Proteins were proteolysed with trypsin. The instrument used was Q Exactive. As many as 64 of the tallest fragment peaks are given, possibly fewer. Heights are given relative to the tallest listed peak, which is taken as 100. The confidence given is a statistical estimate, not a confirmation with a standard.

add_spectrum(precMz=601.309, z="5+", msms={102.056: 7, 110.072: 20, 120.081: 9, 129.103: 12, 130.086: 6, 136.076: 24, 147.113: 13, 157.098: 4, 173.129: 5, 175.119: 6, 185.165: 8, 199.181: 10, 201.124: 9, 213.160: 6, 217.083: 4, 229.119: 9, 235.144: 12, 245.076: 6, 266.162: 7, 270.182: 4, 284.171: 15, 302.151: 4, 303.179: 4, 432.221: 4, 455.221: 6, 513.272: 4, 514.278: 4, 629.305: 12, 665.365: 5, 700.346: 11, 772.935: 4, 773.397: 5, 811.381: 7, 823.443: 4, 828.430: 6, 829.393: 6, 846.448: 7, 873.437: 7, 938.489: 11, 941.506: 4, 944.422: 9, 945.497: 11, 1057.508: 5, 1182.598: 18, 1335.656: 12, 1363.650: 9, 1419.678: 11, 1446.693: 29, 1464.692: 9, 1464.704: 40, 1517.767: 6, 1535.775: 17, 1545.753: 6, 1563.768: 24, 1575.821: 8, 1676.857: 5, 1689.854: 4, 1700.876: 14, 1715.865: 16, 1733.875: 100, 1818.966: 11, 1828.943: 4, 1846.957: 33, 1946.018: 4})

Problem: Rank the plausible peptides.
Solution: ERNIVAYHEGGHTVIGLVLDEADMVHK
Posterior probability: 99%

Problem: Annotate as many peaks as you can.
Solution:
1733.875: b16
1464.704: b13
1846.957: b17
1446.693: b13-H2O
1563.768: b14
136.076: imm Y
110.072: imm H
1535.775: a14
1715.865: b16-H2O
284.171: y2
147.113: y1
629.305: y5
129.103: y1-H2O
1335.656: a12
1818.966: a17
1419.678: b26-H2O(2+)
700.346: y6
201.124: TV internal
229.119: LD internal
1363.650: b12
944.422: y8
185.165: IV-CO internal
102.056: a1
266.162: y2-H2O
811.381: y7-H2O
846.448: b7
130.086: y1-NH3
1545.753: b14-H2O
829.393: y7
828.430: b7-H2O
213.160: IV internal
245.076: DE internal
455.221: b12(3+)
665.365: b6-H2O
1057.508: y9
173.129: TV-CO internal
1676.857: b15
1946.018: b18
514.278: y4
270.182: VIG internal
1828.943: b17-H2O
217.083: DE-CO internal
513.272: b4

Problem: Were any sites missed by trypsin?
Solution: 1 found, after R2.